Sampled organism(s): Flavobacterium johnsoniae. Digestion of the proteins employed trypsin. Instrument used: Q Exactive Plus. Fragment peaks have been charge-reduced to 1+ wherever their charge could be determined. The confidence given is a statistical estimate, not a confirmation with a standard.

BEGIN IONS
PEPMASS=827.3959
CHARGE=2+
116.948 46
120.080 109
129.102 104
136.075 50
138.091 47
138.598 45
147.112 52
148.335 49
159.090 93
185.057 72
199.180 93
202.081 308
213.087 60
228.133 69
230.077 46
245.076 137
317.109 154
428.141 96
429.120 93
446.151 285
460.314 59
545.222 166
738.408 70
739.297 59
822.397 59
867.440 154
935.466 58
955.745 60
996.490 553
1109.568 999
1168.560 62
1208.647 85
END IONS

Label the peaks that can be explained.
{"y9": 1109.57, "y8": 996.49, "b2": 202.08, "b4": 446.15, "b5": 545.22, "b3": 317.11, "y7": 867.44, "int(DE)": 245.08, "y1-H2O": 129.10, "b4-H2O": 428.14, "b4-NH3": 429.12, "y10": 1208.65, "b2-NH3": 185.06, "y6": 738.41, "y4": 460.31, "y1": 147.11, "imm Y": 136.08}

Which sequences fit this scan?
1) NSDEVIEEYDSIIK, firm, 99%

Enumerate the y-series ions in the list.
y1, y4, y6, y7, y8, y9 and y10.

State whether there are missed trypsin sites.
No.

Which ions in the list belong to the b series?
b2, b3, b4 and b5.